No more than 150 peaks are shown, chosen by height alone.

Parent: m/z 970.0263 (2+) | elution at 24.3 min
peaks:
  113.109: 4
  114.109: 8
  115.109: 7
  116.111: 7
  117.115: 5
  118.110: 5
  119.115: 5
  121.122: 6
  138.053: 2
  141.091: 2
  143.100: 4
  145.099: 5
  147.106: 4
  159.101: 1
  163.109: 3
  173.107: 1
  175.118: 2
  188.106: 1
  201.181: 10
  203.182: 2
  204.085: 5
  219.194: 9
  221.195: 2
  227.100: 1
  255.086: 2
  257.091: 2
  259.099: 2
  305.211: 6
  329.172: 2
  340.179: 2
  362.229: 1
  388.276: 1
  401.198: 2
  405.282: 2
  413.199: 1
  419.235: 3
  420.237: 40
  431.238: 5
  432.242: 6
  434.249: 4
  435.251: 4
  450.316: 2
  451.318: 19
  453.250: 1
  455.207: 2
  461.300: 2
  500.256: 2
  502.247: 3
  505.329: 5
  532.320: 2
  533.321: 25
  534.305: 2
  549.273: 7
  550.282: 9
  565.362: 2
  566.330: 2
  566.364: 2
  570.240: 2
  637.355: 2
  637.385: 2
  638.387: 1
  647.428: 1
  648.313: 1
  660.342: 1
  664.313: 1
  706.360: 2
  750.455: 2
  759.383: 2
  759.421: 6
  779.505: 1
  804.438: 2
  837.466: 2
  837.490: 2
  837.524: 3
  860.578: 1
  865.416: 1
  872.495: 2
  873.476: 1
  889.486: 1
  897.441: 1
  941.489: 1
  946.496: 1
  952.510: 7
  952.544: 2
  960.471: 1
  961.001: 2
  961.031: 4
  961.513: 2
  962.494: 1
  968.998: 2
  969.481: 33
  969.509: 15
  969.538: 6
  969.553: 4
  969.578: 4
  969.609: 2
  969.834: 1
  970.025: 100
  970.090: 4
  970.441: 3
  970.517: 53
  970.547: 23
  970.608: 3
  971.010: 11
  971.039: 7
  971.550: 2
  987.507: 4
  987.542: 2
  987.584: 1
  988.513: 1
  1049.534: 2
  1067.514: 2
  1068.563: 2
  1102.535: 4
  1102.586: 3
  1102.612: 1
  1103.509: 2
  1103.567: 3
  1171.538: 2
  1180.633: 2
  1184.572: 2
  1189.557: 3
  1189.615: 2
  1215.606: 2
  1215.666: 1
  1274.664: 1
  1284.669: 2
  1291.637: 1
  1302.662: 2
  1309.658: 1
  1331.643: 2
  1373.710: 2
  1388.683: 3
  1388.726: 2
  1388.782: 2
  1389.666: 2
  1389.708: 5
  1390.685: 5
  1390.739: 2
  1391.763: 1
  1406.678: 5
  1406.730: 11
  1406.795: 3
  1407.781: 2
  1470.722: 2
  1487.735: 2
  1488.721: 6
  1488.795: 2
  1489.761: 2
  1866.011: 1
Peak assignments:
mz,ion
451.318,y1 +K[iTRAQ8plex]
637.385,y3 +AD
750.455,y4 +I
837.490,y5 +S
952.510,y6 +D
1180.633,y8 +LD
1309.658,y9 +E
1406.730,y10 +P
420.237,b1 +[iTRAQ8plex]-D
533.321,b2 +L
759.421,b4 +PE
872.495,b5 +L
987.542,b6 +D
1102.535,b7 +D
1302.662,b9 +SI
1373.710,b10 +A
1488.721,b11 +D
1049.534,y7-H2O
1291.637,y9-H2O
1388.726,y10-H2O
1389.708,y10-NH3
1284.669,b9-H2O
1470.722,b11-H2O
505.329,a2
1274.664,a9
961.031,parent-H2O^2
970.025,parent^2
227.100,int(PE)
570.240,int(PELDD)
305.211,whole tag
113.109,reporter
114.109,reporter
115.109,reporter
116.111,reporter
117.115,reporter
118.110,reporter
119.115,reporter
121.122,reporter
Candidate: [iTRAQ8plex]-DLPELDDSIADK[iTRAQ8plex]
How sure: 99%
Elemental formula: C70[13C]14H139N19[15N]2O30; Precursor error: -1.4 ppm; Share of listed intensity explained: 44%; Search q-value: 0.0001; Observed mass: 1938.038 Da; Stretches of unproven order: none

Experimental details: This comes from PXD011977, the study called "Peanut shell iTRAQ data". Sampled organism(s): Arachis hypogaea. Conditions of this sample: run type: fraction series; material: shell; extract: high-pH reversed-phase peptide fraction; itraq channels: mixed treatment conditions. The proteins underwent trypsin digestion. What were the spectra measured on? TripleTOF 5600.